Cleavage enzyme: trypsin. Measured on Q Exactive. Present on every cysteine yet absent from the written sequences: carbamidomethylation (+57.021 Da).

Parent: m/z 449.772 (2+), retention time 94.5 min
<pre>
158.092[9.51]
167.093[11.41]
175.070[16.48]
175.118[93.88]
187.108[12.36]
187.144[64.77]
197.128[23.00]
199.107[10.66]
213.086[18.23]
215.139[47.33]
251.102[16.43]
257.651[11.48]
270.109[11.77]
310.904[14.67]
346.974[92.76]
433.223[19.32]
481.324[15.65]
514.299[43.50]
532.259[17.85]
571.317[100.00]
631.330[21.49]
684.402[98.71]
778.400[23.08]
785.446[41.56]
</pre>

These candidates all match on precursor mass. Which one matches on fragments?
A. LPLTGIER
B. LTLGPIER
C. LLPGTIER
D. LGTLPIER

B, i.e. LTLGPIER. Number of matched b and y ions: 2 for A, 7 for B, 2 for C and 4 for D.

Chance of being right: 0.99
Annotation:
571.32	y5
684.40	y6
175.12	y1
187.14	a2
215.14	b2
514.30	y4
785.45	y7
197.13	b2-18
257.65	y4^2+
158.09	y1-17